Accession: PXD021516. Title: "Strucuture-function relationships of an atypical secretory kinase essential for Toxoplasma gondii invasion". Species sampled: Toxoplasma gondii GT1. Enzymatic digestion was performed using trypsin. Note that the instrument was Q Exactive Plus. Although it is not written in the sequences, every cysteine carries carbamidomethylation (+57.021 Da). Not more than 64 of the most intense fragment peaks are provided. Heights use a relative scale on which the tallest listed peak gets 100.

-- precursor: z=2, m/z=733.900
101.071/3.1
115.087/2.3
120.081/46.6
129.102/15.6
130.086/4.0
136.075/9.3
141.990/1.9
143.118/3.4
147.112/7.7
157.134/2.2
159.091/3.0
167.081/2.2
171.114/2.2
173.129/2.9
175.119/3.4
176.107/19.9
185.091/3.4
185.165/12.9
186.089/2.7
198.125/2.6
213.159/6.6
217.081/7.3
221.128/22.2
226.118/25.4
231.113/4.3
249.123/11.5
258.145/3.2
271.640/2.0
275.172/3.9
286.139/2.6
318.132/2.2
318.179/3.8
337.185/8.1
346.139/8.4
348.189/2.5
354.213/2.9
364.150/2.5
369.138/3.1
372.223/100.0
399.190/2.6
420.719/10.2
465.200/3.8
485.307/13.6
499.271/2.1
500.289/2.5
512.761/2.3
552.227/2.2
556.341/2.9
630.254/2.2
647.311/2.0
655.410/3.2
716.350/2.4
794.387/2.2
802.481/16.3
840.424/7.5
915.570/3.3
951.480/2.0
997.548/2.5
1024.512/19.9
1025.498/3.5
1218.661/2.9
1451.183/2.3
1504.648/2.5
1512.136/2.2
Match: FTDTSIFVAIPQK
Est. probability: 0.99
Calculated monoisotopic mass: 1465.7817 Da | Bonds covered: 11 of 12 | Protein match: RNA helicase (TGGT1_220860, A0A125YVU2) | Protein positions: 219-231 | Order taken from the database: F1-T2
Assigned peaks:
mz,ion
101.07,Q immonium
120.08,F immonium
129.10,y1-H2O
130.09,y1-NH3
143.12,int. VA-CO
147.11,y1
171.11,int. VA
198.13,int. PQ-CO
217.08,int. TD
221.13,a2
226.12,int. PQ
231.11,b2-H2O
249.12,b2
258.15,y2-NH3
275.17,y2
318.18,int. FVA
346.14,b3-H2O
348.19,int. SIF
354.21,y3-H2O
364.15,b3
372.22,y3
465.20,b4
485.31,y4
552.23,b5
556.34,y5
647.31,b6-H2O
655.41,y6
802.48,y7
915.57,y8
1218.66,y11